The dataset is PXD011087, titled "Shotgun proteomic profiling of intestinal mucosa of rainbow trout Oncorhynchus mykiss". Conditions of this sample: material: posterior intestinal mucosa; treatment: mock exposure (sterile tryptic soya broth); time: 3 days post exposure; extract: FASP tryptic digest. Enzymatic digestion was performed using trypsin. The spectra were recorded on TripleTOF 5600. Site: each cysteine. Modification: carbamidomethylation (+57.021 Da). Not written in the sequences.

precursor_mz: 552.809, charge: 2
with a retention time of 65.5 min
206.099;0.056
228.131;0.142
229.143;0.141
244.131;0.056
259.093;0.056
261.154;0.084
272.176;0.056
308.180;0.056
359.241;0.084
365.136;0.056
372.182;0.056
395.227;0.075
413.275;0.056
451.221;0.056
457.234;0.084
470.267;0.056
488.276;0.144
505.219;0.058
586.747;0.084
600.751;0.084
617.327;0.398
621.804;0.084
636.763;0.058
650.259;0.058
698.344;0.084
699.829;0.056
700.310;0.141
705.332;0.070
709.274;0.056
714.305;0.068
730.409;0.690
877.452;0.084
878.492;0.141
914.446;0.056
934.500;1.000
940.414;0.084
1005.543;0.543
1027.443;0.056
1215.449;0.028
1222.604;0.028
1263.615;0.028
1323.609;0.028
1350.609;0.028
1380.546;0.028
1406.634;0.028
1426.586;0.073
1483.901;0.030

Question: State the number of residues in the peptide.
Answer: Length: 10 residues.

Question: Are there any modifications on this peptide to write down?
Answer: None.

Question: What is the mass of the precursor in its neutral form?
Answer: 1103.603 Da, found by subtracting 1.00728 from the m/z and multiplying the difference by 2.

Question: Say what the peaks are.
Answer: 228.131 -> b3, 259.093 -> EE internal, 359.241 -> y3, 470.267 -> b5-H2O, 488.276 -> y4, 617.327 -> b6, 730.409 -> y6, 934.500 -> y8, 1005.543 -> y9

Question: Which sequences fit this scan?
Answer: VAGFLEELAR - 99%

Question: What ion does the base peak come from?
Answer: The ion y8 gives the peak at m/z 934.500; it corresponds to the last 8 residues (GFLEELAR), charge 1+.